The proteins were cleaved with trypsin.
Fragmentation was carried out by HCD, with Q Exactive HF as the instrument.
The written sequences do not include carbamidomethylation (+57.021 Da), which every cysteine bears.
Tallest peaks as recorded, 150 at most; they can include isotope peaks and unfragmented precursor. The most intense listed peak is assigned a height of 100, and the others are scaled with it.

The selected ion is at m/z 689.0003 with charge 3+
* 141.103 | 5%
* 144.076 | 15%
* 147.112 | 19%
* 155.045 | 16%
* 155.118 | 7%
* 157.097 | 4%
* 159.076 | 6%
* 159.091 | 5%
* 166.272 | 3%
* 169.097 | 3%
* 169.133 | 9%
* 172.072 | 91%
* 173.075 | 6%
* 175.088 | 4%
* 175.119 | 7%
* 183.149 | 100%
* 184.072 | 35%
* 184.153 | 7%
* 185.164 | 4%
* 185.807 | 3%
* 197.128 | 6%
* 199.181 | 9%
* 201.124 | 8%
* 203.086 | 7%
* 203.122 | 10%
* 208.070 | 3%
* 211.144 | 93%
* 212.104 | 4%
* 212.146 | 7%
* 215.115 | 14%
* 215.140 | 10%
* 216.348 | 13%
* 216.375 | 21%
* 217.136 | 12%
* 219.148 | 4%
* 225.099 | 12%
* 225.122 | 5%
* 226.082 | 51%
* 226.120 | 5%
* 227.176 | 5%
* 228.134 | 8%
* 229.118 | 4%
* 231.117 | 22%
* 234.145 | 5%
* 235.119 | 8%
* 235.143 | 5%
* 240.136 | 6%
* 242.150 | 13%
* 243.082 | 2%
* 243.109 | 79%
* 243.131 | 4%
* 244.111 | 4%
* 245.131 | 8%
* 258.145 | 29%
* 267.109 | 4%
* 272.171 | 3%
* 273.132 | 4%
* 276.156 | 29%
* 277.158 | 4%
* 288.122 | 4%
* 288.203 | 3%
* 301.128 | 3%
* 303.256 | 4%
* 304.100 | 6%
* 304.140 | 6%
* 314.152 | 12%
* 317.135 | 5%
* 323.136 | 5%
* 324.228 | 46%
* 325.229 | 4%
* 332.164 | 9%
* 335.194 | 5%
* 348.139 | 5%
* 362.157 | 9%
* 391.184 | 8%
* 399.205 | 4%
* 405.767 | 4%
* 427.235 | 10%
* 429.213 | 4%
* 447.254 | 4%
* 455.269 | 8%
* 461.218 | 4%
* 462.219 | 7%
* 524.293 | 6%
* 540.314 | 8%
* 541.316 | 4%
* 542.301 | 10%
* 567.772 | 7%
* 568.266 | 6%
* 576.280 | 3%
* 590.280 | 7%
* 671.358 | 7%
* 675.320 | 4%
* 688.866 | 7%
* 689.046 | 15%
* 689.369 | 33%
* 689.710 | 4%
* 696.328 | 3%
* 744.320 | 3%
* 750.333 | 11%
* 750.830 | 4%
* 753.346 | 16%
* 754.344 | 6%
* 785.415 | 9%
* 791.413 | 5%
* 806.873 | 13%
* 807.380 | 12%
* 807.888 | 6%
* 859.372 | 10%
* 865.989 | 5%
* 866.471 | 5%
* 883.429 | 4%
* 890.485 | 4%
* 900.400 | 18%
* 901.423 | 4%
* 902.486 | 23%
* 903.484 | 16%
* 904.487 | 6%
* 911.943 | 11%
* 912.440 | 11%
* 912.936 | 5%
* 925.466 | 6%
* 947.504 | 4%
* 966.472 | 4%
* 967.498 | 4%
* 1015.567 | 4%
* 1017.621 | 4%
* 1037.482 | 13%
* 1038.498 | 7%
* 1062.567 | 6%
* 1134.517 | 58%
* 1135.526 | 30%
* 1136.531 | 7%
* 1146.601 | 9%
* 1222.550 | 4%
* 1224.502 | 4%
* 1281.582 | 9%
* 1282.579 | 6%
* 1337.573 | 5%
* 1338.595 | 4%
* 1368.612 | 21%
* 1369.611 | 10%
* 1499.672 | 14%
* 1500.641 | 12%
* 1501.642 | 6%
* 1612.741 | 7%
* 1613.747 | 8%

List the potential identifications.
1) NGAPIIMSFPHFYQADEK, 0.99

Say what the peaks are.
141.103 internal AP-CO, 144.076 a_2, 147.112 y_1, 155.045 b_2-NH3, 169.097 internal AP, 172.072 b_2, 173.075 b_2 iso1, 183.149 internal PI-CO, 184.153 internal PI-CO iso1, 199.181 internal II-CO, 211.144 internal PI, 212.146 internal PI iso1, 215.115 a_3, 217.136 internal IM-CO, 225.099 b_3-H2O, 226.082 b_3-NH3, 226.120 internal GAP, 227.176 internal II, 235.119 internal PH, 243.109 b_3, 244.111 b_3 iso1, 245.131 internal IM, 258.145 y_2-H2O, 276.156 y_2, 277.158 y_2 iso1, 314.152 internal IMS-H2O, 323.136 b_4-NH3, 324.228 internal PII, 325.229 internal PII iso1, 332.164 internal IMS, 391.184 y_3, 455.269 internal PIIM, 462.219 y_4, 542.301 internal PIIMS, 567.772 y_9(2+), 590.280 y_5, 689.369 internal PIIMSF, 750.333 y_12(2+), 750.830 y_12(2+) iso1, 753.346 y_6, 754.344 y_6 iso1, 806.873 y_13(2+), 807.380 y_13(2+) iso1, 807.888 y_13(2+) iso2, 900.400 y_7, 911.943 y_15(2+), 912.440 y_15(2+) iso1, 912.936 y_15(2+) iso2, 1037.482 y_8, 1134.517 y_9, 1135.526 y_9 iso1, 1136.531 y_9 iso2, 1281.582 y_10, 1282.579 y_10 iso1, 1368.612 y_11, 1369.611 y_11 iso1, 1499.672 y_12, 1612.741 y_13, 1613.747 y_13 iso1

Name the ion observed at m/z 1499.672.
m/z: 1499.672 | Ion: y_12 | Description: the last 12 residues (MSFPHFYQADEK), charge 1+

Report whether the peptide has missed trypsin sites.
There are none.

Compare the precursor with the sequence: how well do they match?
The m/z should be 688.9998 in theory, so the error is +0.8 ppm.

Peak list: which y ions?
y1, y2, y3, y4, y5, y6, y7, y8, y9, y10, y11, y12, y13 and y15.